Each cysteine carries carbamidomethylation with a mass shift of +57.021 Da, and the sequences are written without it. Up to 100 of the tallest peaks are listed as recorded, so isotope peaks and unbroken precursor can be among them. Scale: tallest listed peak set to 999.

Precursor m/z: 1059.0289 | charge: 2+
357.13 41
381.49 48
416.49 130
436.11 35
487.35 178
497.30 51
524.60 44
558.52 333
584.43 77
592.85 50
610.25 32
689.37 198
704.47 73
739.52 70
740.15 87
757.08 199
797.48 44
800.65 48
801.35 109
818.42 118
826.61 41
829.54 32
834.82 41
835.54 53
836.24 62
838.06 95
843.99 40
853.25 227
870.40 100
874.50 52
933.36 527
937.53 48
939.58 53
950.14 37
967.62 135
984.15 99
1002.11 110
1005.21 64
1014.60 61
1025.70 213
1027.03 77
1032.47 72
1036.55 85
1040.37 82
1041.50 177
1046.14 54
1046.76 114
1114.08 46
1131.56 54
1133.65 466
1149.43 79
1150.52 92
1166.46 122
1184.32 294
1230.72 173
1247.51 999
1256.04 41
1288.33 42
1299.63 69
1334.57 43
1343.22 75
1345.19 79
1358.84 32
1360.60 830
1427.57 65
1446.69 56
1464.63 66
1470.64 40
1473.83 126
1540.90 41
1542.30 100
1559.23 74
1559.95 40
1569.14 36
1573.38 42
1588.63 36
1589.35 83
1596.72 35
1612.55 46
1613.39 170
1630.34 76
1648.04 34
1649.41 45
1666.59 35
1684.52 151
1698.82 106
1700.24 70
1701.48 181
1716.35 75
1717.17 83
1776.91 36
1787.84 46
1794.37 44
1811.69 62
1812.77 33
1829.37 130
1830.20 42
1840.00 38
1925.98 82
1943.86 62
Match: NQSAQDIINSIDEMAAQIR - 0.90
Mods: none; Calculated monoisotopic mass: 2116.0219 Da; Explained intensity: 52%; Backbone bonds with an ion: 13 of 18
Fragment ions:
ion	m/z
y3	416.49
y4	487.35
y5	558.52
y6	689.37
b7-H2O	739.52
b7-NH3	740.15
b7	757.08
y7-NH3	801.35
y7	818.42
b8-NH3	853.25
b8	870.40
y8	933.36
b9-NH3	967.62
y18 2+	1002.11
y9	1046.76
y10	1133.65
b11-H2O	1166.46
y11	1247.51
b12	1299.63
y12	1360.60
y13	1473.83
y15-H2O	1698.82
y16	1787.84
b17-H2O	1811.69
b18-NH3	1925.98

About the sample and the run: Organisms in this study: Acetobacterium wieringae and Anaerotignum neopropionicum DSM 3847. The sample: strain: Acetobacterium wieringae strain JM + Anaerotignum neopropionicum DSM 3847; material: cell pellet; treatment: carbon monoxide with 20 mM acetate; medium: basal medium with 1 mM formate, 0.1 g/L yeast extract, 20 mM acetate, CO/N2/CO2 (50:30:20) headspace; time: day 4; extract: SDS lysate, in-gel trypsin digest; fraction: gel slice 1. Proteins were subjected to digestion with trypsin. MS instrument: LTQ Orbitrap | fragmentation: CID. Fragments were measured at unit resolution, so match them within 0.5 m/z.